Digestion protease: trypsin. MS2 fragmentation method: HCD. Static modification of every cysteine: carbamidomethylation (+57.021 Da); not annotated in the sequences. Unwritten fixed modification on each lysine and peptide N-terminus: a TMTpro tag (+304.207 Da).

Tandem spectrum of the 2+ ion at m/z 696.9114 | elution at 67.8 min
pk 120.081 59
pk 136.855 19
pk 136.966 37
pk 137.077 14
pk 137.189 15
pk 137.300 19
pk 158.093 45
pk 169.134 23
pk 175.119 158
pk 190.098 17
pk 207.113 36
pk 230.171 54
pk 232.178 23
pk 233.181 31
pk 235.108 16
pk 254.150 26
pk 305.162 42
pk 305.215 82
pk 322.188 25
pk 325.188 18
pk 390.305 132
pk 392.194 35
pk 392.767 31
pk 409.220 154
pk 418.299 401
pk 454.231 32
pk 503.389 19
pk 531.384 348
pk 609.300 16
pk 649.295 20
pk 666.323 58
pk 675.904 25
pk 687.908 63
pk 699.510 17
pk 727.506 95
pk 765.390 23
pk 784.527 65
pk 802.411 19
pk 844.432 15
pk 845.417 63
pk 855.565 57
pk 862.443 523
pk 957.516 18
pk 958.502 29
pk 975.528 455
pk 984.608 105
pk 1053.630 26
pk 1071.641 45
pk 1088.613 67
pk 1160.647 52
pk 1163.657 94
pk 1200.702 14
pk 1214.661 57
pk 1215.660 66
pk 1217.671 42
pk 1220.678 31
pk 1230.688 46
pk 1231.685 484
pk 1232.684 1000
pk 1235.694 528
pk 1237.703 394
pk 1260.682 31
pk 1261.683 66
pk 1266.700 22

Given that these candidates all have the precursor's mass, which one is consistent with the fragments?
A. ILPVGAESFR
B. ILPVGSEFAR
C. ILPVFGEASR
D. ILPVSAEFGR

A
Matched b and y ion counts: 15 for A, 10 for B, 8 for C and 8 for D.

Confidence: confident, 99%
Assignments:
m/z 862.443: y8
m/z 975.528: y9
m/z 418.299: b1
m/z 531.384: b2
m/z 175.119: y1
m/z 409.220: y3
m/z 390.305: a1
m/z 984.608: b7
m/z 727.506: b4
m/z 305.215: whole tag
m/z 784.527: b5
m/z 687.908: prec-H2O++
m/z 845.417: y8-NH3
m/z 120.081: F immonium
m/z 666.323: y6
m/z 855.565: b6
m/z 158.093: y1-NH3
m/z 1071.641: b8
m/z 305.162: y2-NH3
m/z 207.113: SF-CO internal
m/z 392.194: y3-NH3
m/z 454.231: PVGAE internal
m/z 958.502: y9-NH3
m/z 254.150: PVG internal
m/z 1053.630: b8-H2O
m/z 322.188: y2
m/z 765.390: y7
m/z 649.295: y6-NH3
m/z 503.389: a2
m/z 325.188: PVGA internal
m/z 957.516: y9-H2O
m/z 699.510: a4
m/z 235.108: SF internal
m/z 609.300: y5
m/z 844.432: y8-H2O
m/z 1200.702: b9-H2O